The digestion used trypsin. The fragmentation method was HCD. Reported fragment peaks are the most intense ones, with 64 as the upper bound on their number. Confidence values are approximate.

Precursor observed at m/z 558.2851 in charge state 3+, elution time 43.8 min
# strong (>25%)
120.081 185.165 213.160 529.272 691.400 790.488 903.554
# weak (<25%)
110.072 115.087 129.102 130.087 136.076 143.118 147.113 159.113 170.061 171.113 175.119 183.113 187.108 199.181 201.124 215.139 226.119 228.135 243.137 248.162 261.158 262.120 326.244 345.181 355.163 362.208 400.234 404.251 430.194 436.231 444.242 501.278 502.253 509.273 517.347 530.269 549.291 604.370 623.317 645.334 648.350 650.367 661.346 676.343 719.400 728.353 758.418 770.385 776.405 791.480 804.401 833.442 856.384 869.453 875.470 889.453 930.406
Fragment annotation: 147.113: y1, 261.158: y2, 362.208: y3, 509.273: y4, 623.317: y5, 770.385: y6, 869.453: y7, 400.234: b4, 529.272: b5, 676.343: b6, 804.401: b7, 129.102: y1-18, 130.087: y1-17, 345.181: y3-17, 501.278: a5, 648.350: a6, 776.405: a7, 120.081: imm. F
Putative peptide: RGSVEFQVFNFTNK - 0.99
Theoretical neutral mass: 1671.8369 Da; Share of listed intensity explained: 27%; Backbone bonds with an ion: 10 of 13; Precursor neutral mass: 1671.833 Da; Residues the ladder does not order: R1-V4
Likely interfering peptide: LVLVSSIGVTK, 2+, precursor 558.35. Ions: 213.160: b2, 248.162: y2, 326.244: b3, 404.251: y4, 604.370: y6, 691.400: y7, 903.554: y9